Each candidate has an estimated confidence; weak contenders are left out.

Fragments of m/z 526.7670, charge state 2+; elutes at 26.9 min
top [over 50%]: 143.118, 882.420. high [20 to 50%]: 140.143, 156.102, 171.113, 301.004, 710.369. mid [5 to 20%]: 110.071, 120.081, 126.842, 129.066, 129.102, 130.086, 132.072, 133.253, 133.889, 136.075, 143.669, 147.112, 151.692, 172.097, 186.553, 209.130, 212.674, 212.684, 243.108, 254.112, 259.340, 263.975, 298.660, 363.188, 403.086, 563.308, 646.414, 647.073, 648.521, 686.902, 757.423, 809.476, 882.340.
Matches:
1. AVGDFK(lac)SEK (probable, 90%)
Modified residues: lactylation on K6 | Chemical formula: C46H73N11O17 | Theoretical neutral mass: 1051.5186 Da | Precursor error: +0.8 ppm | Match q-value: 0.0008 | Neutral mass: 1051.519 Da | Residues whose order the peaks leave open: A1-V2, G3-D4, S7-E8
Marked peaks: imm(F) at 120.081 | y1-H2O at 129.102 | y1-NH3 at 130.086 | a2 at 143.118 | y1 at 147.112 | b2 at 171.113 | y3 at 363.188 | y4 at 563.308 | y5 at 710.369 | y7 at 882.420

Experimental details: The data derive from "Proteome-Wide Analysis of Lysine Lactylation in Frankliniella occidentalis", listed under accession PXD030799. In terms of species, the sample is from Frankliniella sp. BIOUG14947-G11. Proteins were cut into peptides with trypsin. These are HCD spectra acquired on Q Exactive HF.